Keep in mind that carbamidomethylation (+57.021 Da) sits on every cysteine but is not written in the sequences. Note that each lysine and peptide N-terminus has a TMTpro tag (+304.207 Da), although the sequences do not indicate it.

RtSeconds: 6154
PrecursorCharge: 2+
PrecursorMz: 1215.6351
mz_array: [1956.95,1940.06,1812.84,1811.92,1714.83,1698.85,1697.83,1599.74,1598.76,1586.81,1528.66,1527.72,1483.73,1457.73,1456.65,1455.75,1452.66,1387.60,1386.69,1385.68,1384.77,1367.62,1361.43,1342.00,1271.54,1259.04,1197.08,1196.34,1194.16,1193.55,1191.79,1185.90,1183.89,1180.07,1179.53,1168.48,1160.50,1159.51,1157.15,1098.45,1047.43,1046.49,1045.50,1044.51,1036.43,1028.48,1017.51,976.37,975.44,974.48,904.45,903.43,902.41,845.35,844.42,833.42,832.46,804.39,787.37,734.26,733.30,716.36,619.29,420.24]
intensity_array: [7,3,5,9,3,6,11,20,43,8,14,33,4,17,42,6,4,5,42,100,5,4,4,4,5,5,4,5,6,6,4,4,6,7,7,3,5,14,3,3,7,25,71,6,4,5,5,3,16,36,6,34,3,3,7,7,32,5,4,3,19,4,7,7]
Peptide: DAQNVAAAPELAMGALELEGR (almost certain, 99%)
PTMs: only the fixed ones; Formula: C97[13C]7H173N27[15N]2O35S; Theoretical neutral mass: 2429.2545 Da; Error: +0.5 ppm; Intensity explained: 85%; Cleavages seen: 14 of 20; Neutral mass: 2429.256 Da
Ions assigned:
420.24 → b1
619.29 → b3
733.30 → b4
734.26 → b4 iso1
787.37 → y7
804.39 → a5
832.46 → b5
833.42 → b5 iso1
844.42 → y8
845.35 → y8 iso1
903.43 → b6
904.45 → b6 iso1
974.48 → b7
975.44 → y9
976.37 → y9 iso1
1017.51 → a8
1045.50 → b8
1046.49 → y10
1047.43 → y10 iso1
1159.51 → y11
1160.50 → y11 iso1
1384.77 → b11
1385.68 → y13
1386.69 → y13 iso1
1455.75 → b12
1456.65 → y14
1457.73 → y14 iso1
1527.72 → y15
1528.66 → y15 iso1
1586.81 → b13
1598.76 → y16
1599.74 → y16 iso1
1697.83 → y17
1698.85 → y17 iso1
1714.83 → b15
1811.92 → y18
1812.84 → y18 iso1
1956.95 → b17

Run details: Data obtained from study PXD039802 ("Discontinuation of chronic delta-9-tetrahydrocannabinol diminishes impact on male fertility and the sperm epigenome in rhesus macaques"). Species: Macaca mulatta. Recorded for this sample: run type: fraction series; material: seminal fluid; mixed conditions: pre-THC, moderate THC, heavy THC and post-discontinuation samples plus pooled reference. The enzyme used for digestion was trypsin. Spectra from Orbitrap Fusion. Expect fragment mass errors of up to 0.5 m/z.